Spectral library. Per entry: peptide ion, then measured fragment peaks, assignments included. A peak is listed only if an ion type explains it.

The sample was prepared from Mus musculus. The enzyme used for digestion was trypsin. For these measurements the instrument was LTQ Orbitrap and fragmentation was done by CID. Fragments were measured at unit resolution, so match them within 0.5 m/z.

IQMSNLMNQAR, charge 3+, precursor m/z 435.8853
* 175.1 <0.065> y(1)
* 246.2 <0.052> y(2)
* 310.5 <0.127> y(5)^2
* 344.2 <0.088> b(6)^2
* 374.3 <0.061> y(3)
* 409.9 <0.497> b(7)^2
* 466.9 <0.060> b(8)^2
* 471.3 <0.058> y(4)-NH3
* 488.3 <1.000> y(4)
* 489.3 <0.151> y(4) isotope
* 531.0 <0.068> b(9)^2
* 566.5 <0.078> b(10)^2
* 574.3 <0.227> b(5)
* 575.2 <0.059> b(5) isotope
* 619.3 <0.260> y(5)
* 620.4 <0.044> y(5) isotope
* 687.4 <0.663> b(6)
* 688.4 <0.226> b(6) isotope
* 818.5 <0.057> b(7)
How sure: 0.99